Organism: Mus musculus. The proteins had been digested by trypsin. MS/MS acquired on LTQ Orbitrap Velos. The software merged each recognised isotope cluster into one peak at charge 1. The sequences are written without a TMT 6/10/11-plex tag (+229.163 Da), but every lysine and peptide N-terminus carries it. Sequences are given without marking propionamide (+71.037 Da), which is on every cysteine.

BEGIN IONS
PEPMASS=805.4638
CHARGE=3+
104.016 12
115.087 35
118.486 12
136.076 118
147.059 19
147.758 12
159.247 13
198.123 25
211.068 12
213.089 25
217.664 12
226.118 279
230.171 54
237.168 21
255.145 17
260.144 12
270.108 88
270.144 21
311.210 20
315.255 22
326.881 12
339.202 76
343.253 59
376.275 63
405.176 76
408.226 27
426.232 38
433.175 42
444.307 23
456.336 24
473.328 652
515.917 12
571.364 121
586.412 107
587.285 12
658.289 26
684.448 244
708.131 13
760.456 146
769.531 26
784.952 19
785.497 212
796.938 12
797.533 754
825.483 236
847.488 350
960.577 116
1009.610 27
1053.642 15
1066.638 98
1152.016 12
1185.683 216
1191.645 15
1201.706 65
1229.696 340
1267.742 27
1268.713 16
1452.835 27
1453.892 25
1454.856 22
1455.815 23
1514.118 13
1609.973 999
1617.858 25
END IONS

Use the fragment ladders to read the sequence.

A neutral mass of 2413.370 Da follows from the precursor at m/z 805.4638 with charge 3+.

The y series is read from the C-terminus and starts from water plus a proton (19.018):
y1 376.275: +357.257 = K(+229.16)
y2 473.328: +97.053 = P
y3 586.412: +113.084 = L/I
y4 760.456: +174.044 = C(+71.04)
y5 847.488: +87.032 = S
y6 960.577: +113.089 = L/I
y8 1185.683: +225.106 = a gap that fits P + Q (order open)
y? 1617.858: +432.175 = a gap, left open
Step from the last y ion to MH+: 796.52 = a gap, left open

For the b series, read from the N-terminus and start from a proton (1.007):
b1 343.253: +342.246 = L/I with the terminal +229.16
b2 456.336: +113.083 = L/I
b3 571.364: +115.028 = D
b4 684.448: +113.084 = L/I
b5 797.533: +113.085 = L/I
b7 1009.610: +212.077 = a gap that fits D + P (order open)
b8 1066.638: +57.028 = G
b9 1229.696: +163.058 = Y

So far the sequence reads LLDLL[gap 212.077]GY[gap 225.106]LSCLPK, with masses in place of the unread parts. Any L could be I.

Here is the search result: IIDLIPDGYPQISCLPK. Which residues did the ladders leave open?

212.077 Da is PD, whose residues add up to 212.080.
225.106 Da is PQ, whose residues add up to 225.111.
The whole peptide comes to 2413.370 Da, against 2413.370 measured.

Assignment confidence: 0.99
Fragment matches: 136.08 Y immonium, 198.12 int. PQ-CO, 213.09 int. PD, 226.12 int. PQ, 230.17 tag ion, 237.17 y2^2+, 270.11 int. PDG, 315.26 a1, 339.20 int. PQI, 343.25 b1, 376.28 y1, 426.23 int. PQIS, 433.18 int. PDGY, 456.34 b2, 473.33 y2, 571.36 b3, 586.41 y3, 684.45 b4, 760.46 y4, 797.53 b5, 847.49 y5, 960.58 y6, 1009.61 b7, 1066.64 b8, 1185.68 y8, 1201.71 a9, 1229.70 b9, 1617.86 y12